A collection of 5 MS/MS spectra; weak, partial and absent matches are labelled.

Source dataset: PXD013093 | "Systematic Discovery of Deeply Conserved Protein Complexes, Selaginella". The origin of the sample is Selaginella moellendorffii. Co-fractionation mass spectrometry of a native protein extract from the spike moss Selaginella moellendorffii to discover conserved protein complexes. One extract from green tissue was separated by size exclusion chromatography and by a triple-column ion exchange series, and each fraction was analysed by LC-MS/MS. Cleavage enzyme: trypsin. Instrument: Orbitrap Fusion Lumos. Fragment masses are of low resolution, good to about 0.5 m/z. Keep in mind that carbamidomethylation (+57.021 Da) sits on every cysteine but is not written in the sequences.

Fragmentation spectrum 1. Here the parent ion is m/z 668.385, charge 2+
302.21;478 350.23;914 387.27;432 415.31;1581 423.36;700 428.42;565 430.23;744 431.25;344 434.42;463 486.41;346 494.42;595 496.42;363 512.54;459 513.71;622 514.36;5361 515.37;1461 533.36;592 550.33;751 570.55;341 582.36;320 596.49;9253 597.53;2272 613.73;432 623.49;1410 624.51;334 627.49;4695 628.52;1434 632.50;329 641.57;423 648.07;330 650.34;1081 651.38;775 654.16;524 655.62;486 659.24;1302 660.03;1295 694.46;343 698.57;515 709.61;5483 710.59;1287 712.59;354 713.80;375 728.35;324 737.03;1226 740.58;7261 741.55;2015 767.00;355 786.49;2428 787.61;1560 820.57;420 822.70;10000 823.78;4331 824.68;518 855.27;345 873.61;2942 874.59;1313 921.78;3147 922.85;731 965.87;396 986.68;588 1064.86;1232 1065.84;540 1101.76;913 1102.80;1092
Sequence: DADLVIIPAGVPR
Confidence in the match: almost certain
Mods: none | Formula: C60H102N16O18 | Theoretical neutral mass: 1334.7558 Da | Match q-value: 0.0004 | Measured neutral mass: 1334.755 Da
Peak labels:
- 428.42: y4+
- 596.49: y6+
- 709.61: y7+
- 822.70: y8+
- 921.78: y9+
- 302.21: b3+
- 415.31: b4+
- 514.36: b5+
- 627.49: b6+
- 740.58: b7+
- 1064.86: b11+
- 496.42: b5-H2O+
- 387.27: a4+
- 486.41: a5+
- 712.59: a7+
- 515.37: b5+ M+1
- 597.53: y6+ M+1
- 628.52: b6+ M+1
- 710.59: y7+ M+1
- 741.55: b7+ M+1
- 823.78: y8+ M+1
- 922.85: y9+ M+1
- 1065.84: b11+ M+1

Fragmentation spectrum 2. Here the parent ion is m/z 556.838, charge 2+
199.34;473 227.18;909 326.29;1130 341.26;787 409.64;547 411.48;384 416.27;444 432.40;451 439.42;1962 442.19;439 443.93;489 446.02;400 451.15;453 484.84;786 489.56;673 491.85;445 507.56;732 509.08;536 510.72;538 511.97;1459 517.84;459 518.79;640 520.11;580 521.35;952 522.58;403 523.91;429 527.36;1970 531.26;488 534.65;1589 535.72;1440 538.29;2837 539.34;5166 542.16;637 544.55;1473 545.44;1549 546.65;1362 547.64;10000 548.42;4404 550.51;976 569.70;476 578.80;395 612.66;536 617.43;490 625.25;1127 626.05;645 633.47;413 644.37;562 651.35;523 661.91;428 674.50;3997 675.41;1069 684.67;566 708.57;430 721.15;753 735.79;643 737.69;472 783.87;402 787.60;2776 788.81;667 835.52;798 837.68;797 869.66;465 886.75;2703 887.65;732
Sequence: LLVILEEQR
Confidence in the match: less likely
Measured neutral mass: 1111.661 Da
Peak labels:
- 432.40: y3+
- 674.50: y5+
- 787.60: y6+
- 886.75: y7+
- 227.18: b2+
- 326.29: b3+
- 439.42: b4+
- 869.66: y7-NH3+
- 534.65: b5-H2O+
- 199.34: a2+
- 547.64: p-H2O++
- 675.41: y5+ M+1
- 887.65: y7+ M+1

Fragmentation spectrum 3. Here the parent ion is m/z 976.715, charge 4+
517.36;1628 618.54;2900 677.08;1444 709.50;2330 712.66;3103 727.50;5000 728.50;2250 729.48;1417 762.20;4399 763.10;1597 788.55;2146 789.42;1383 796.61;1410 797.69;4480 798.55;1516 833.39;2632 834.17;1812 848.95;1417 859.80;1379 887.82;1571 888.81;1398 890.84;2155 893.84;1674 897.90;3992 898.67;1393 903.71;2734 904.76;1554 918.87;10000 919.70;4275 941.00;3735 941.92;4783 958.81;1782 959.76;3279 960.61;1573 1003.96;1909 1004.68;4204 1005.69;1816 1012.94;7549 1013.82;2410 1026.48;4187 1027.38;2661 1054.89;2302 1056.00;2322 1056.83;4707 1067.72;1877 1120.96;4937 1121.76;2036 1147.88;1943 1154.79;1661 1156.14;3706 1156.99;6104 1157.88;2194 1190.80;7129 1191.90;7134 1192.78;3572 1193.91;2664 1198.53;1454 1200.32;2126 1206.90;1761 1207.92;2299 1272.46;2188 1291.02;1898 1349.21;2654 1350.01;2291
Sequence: M(ox)TPQPGVPAEEAGAAVAAESSTGTWTTVWTDGLTNLDR
Confidence in the match: highly likely
Mods: oxidation on M1 | Formula: C167H259N45O61S | Theoretical neutral mass: 3902.8269 Da | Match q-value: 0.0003 | Measured neutral mass: 3902.831 Da
Peak labels:
- 517.36: y4+
- 618.54: y5+
- 788.55: y7+
- 903.71: y8+
- 1004.68: y9+
- 1190.80: y10+
- 918.87: y16++
- 1120.96: y20++
- 1156.14: y21++
- 1191.90: y22++
- 727.50: b7+
- 897.90: b19++
- 941.00: b20++
- 709.50: b7-H2O+
- 1054.89: b23-H2O++
- 796.61: a8+
- 728.50: b7+ M+1
- 789.42: y7+ M+1
- 904.76: y8+ M+1
- 1005.69: y9+ M+1

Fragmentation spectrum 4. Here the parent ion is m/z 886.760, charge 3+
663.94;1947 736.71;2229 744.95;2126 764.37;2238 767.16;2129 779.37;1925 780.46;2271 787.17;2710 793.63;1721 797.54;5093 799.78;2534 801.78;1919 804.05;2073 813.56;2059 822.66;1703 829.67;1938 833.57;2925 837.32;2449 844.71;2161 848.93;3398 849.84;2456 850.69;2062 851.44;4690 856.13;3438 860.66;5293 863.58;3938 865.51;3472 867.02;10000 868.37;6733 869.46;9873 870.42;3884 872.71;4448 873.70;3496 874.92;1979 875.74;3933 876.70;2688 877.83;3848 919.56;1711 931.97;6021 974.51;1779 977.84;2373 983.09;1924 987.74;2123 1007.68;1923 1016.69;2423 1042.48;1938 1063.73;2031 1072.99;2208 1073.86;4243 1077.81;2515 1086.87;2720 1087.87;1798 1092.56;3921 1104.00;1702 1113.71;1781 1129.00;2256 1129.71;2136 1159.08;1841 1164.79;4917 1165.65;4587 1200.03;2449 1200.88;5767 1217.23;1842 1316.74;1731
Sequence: YINDAGYEGGFEQQDVDELLAAIK
Confidence in the match: more likely than not
Measured neutral mass: 2657.258 Da
Peak labels:
- 872.71: y8+
- 1086.87: y10+
- 736.71: y13++
- 867.02: y16++
- 797.54: b7+
- 1316.74: b12+
- 787.17: b14++
- 844.71: b15++
- 1164.79: b21++
- 780.46: b7-NH3+
- 1087.87: y10+ M+1

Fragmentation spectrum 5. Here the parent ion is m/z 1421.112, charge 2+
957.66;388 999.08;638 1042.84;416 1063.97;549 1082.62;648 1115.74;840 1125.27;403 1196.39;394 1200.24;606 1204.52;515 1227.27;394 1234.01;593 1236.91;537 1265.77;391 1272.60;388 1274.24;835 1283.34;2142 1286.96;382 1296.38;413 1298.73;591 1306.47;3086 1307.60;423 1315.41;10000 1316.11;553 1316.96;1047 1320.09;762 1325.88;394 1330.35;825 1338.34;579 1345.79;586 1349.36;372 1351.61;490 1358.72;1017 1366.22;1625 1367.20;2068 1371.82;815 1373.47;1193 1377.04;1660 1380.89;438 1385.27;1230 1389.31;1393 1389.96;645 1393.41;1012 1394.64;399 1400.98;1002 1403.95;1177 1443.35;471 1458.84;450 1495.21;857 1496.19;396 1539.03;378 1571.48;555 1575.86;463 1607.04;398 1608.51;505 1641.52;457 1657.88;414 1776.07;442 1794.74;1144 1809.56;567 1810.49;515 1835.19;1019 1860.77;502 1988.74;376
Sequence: VIPDFM(ox)CQGGDFTAGNGTGGESIYGM(ox)K
Confidence in the match: about even
Measured neutral mass: 2840.209 Da
Peak labels:
- 1115.74: y11+
- 1458.84: y15+
- 1315.41: y25++
- 1371.82: y26++
- 1306.47: y25-H2O++